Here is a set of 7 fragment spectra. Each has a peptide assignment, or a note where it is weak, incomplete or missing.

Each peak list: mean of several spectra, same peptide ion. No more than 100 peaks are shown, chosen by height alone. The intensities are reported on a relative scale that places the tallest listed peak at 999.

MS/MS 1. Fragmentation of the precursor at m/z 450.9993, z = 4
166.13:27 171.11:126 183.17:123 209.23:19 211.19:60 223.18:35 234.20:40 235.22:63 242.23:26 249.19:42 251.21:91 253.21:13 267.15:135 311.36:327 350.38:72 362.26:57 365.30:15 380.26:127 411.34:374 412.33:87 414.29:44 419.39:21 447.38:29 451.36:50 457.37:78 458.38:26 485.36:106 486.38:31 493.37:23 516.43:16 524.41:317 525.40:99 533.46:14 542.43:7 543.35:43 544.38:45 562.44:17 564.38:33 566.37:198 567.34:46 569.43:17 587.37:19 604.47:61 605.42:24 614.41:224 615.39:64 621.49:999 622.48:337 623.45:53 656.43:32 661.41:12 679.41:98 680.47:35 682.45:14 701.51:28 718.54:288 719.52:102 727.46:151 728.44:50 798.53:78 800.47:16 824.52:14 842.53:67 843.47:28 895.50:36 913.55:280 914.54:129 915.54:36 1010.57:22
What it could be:
  GIAYLHELADPPIVHR (90%)
Intensity explained: 50%; Residues the ladder does not order: G1-I2, Y4-D10, V14-R16
Identified fragments: 411.34 [y3], 524.41 [y4], 621.49 [y5], 311.36 [y5^2+], 718.54 [y6], 171.11 [b2], 242.23 [b3], 604.47 [y5-NH3], 701.51 [y6-NH3], 412.33 [y3 isotope], 525.40 [y4 isotope], 605.42 [y5-NH3 isotope], 622.48 [y5 isotope], 719.52 [y6 isotope]

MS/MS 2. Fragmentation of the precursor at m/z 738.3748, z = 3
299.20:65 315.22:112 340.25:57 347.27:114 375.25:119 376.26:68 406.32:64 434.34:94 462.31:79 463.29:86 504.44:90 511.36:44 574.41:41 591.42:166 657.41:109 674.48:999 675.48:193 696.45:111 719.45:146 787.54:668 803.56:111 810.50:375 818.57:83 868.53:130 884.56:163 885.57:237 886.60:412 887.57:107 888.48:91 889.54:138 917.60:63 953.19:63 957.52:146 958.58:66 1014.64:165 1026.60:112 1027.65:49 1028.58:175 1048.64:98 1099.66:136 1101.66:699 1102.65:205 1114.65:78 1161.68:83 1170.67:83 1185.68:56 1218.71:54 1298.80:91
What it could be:
  HGYPQLNFAAAQPVQSTQQK (99%)
Intensity explained: 27%; Residues the ladder does not order: H1-L6, T17-K20
Identified fragments: 504.44 [y4], 591.42 [y5], 719.45 [y6], 818.57 [y7], 1114.65 [y10], 1185.68 [y11], 696.45 [b6], 810.50 [b7], 957.52 [b8], 1028.58 [b9], 1099.66 [b10], 1170.67 [b11], 1298.80 [b12], 574.41 [y5-NH3], 1026.60 [y9-NH3], 340.25 [b3-H2O], 958.58 [b8 isotope], 1027.65 [y9-NH3 isotope]

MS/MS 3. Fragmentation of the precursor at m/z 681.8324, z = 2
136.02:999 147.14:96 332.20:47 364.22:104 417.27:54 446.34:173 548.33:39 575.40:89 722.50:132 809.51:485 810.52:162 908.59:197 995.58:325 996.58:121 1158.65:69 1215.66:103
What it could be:
  FGYSVSFEALDK (99%)
Intensity explained: 92%; Protein's organism: Zea mays; Residues the ladder does not order: A9-D11
Identified fragments: 147.14 [y1], 446.34 [y4], 575.40 [y5], 722.50 [y6], 809.51 [y7], 908.59 [y8], 995.58 [y9], 1158.65 [y10], 1215.66 [y11], 136.02 [imm Y], 810.52 [y7 isotope], 996.58 [y9 isotope]

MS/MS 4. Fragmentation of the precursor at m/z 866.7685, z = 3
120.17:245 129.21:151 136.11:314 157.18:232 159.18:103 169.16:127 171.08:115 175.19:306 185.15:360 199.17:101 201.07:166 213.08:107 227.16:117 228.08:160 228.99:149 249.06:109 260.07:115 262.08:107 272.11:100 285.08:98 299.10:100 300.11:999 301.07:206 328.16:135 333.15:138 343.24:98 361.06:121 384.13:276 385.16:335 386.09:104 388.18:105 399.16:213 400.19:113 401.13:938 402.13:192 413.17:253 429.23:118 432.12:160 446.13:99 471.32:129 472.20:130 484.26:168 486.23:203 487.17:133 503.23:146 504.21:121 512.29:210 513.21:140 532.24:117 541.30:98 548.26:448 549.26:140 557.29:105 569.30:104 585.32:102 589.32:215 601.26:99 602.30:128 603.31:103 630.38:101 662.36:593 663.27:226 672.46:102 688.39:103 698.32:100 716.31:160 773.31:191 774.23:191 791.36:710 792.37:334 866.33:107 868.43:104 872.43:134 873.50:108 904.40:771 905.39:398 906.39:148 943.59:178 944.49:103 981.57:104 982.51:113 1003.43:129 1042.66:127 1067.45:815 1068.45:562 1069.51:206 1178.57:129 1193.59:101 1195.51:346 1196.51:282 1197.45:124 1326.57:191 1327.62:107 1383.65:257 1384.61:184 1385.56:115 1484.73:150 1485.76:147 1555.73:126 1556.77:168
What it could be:
  LADLVGFGVAVATGMQ(+0.98)YLENFPER (75%)
  LADLVGFGVAVATGMQYLEN(+0.98)FPER (25%)
Identified fragments (top candidate): 175.19 [y1], 401.13 [y3], 201.07 [y3^2+], 548.26 [y4], 662.36 [y5], 791.36 [y6], 904.40 [y7], 1067.45 [y8], 1196.51 [y9], 1327.62 [y10], 1384.61 [y11], 1556.77 [y13], 185.15 [b2], 300.11 [b3], 413.17 [b4], 512.29 [b5], 569.30 [b6], 716.31 [b7], 872.43 [b9], 943.59 [b10], 1042.66 [b11], 557.29 [b12^2+], 384.13 [y3-NH3], 698.32 [b7-H2O], 272.11 [a3], 484.26 [a5], 541.30 [a6], 688.39 [a7], 157.18 [a2 or y1-H2O], 773.31 [b8 or y6-H2O], 120.17 [imm F], 136.11 [imm Y], 402.13 [y3 isotope], 549.26 [y4 isotope], 663.27 [y5 isotope], 792.37 [y6 isotope], 905.39 [y7 isotope], 944.49 [b10 isotope], 1068.45 [y8 isotope], 1197.45 [y9 isotope], 1385.56 [y11 isotope]

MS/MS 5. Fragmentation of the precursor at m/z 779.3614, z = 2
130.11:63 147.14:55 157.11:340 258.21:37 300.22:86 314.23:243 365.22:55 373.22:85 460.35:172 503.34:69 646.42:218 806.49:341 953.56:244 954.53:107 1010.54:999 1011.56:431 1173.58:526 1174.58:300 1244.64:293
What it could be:
  LAEAYGFC(+57.02)WGVER (99%)
Intensity explained: 90%; Residues the ladder does not order: L1-E3, G10-R13
Identified fragments: 460.35 [y4], 646.42 [y5], 806.49 [y6], 953.56 [y7], 1010.54 [y8], 1173.58 [y9], 1244.64 [y10], 314.23 [b3], 157.11 [a2 or y1-H2O], 954.53 [y7 isotope], 1011.56 [y8 isotope], 1174.58 [y9 isotope]

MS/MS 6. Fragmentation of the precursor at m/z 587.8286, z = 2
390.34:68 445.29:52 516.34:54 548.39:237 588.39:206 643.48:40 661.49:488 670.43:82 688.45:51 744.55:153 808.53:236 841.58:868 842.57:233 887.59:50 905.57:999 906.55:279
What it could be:
  GVIPM(+15.99)LSAATAK (90%)
Intensity explained: 59%; Residues the ladder does not order: G1-I3, S7-A8, A9-K12
Identified fragments: 390.34 [y4], 548.39 [y6], 661.49 [y7], 808.53 [y8], 905.57 [y9], 643.48 [y7-H2O], 887.59 [y9-H2O], 906.55 [y9 isotope]

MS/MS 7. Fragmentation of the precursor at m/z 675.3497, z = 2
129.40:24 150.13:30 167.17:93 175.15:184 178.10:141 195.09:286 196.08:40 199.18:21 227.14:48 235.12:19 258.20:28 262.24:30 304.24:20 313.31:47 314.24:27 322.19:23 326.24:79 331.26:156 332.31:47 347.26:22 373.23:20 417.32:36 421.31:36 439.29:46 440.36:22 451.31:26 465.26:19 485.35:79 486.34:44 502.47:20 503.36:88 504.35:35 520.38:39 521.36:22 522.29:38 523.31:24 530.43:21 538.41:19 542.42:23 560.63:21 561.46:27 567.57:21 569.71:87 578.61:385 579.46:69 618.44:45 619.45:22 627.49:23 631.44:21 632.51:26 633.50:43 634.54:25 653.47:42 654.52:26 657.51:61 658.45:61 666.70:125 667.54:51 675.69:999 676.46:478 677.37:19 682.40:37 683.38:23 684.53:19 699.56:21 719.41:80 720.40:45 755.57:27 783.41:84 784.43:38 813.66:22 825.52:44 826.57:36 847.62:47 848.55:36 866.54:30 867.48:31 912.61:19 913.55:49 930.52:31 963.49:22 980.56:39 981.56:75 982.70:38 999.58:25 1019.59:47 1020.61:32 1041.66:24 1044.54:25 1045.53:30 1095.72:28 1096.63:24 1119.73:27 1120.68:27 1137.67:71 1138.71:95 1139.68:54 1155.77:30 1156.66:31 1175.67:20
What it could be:
  GHPEVLVDGDRR (99%)
Intensity explained: 34%; Residues the ladder does not order: G1-H2, P3-E4, G9-D10
Identified fragments: 175.15 [y1], 331.26 [y2], 503.36 [y4], 618.44 [y5], 1155.77 [y10], 578.61 [y10^2+], 195.09 [b2], 421.31 [b4], 520.38 [b5], 633.50 [b6], 847.62 [b8], 1019.59 [b10], 1175.67 [b11], 313.31 [y2-H2O], 485.35 [y4-H2O], 912.61 [y8-NH3], 1137.67 [y10-H2O], 1138.71 [y10-NH3], 167.17 [a2], 666.70 [p-H2O^2+], 504.35 [y4 isotope], 619.45 [y5 isotope], 1020.61 [b10 isotope], 1139.68 [y10-NH3 isotope]

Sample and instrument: The material is from Zea mays. Method used for fragmentation: HCD. Fragment masses are of low resolution, good to about 0.5 m/z.